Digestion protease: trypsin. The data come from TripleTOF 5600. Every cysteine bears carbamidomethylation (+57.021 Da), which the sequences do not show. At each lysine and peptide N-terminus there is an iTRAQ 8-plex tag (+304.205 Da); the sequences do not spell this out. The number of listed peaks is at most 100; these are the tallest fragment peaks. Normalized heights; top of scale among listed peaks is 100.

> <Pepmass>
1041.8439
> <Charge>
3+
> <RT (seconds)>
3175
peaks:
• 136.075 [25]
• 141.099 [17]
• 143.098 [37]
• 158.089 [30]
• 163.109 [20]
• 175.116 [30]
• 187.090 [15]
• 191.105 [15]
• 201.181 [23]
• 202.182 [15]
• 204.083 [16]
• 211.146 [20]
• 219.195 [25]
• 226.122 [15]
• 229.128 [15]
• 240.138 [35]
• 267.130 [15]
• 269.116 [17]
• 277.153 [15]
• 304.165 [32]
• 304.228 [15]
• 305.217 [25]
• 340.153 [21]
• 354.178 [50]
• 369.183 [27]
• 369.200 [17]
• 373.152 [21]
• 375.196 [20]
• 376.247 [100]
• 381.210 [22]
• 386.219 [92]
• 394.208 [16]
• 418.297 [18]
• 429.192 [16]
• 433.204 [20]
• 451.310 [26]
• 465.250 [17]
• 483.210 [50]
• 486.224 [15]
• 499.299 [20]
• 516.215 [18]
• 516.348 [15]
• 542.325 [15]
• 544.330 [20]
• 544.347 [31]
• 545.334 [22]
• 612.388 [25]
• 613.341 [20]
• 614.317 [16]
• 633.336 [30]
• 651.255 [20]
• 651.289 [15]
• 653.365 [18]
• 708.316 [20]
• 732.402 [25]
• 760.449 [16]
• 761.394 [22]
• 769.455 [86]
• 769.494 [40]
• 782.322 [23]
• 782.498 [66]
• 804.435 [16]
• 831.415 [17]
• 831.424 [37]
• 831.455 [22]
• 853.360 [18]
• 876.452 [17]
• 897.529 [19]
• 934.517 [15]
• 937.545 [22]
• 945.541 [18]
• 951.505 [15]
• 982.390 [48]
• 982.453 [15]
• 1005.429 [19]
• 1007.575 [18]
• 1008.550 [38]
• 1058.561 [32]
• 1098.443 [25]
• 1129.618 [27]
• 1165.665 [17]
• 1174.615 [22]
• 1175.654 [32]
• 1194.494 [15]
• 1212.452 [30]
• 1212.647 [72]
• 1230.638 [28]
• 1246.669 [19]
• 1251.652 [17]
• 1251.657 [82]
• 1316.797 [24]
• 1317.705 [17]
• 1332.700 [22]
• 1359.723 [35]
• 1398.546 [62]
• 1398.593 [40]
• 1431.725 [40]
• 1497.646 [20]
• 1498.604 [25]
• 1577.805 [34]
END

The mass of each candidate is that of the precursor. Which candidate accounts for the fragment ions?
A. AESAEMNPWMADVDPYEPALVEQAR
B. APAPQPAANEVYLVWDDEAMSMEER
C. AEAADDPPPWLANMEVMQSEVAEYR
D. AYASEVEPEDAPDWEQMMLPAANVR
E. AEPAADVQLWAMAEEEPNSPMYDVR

Candidate B.

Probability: 90%
Labelled peaks: {"376.247": "b1", "769.455": "b5", "1251.657": "b10", "1398.546": "y11", "354.178": "PAAN internal", "982.390": "y8", "240.138": "PAA internal", "304.165": "y2", "544.347": "b3", "1212.452": "y10", "158.089": "y1-NH3", "175.116": "y1", "136.075": "Imm-Y", "305.217": "intact tag", "782.322": "y6", "937.545": "b7", "1332.700": "b11-H2O", "433.204": "y3", "853.360": "y7", "516.215": "VWDD internal", "465.250": "PQPAA internal", "394.208": "PAPQ internal", "516.348": "a3", "651.289": "y5"}
Looks chimeric with: GHNFALNATFAEIDAANYDGLLLPGGR (3+, m/z 1041.21): y4 386.219, b2 499.299, y6 612.388, b3 613.341, y8 782.498, b8 1129.618, y14 1431.725, b12 1577.805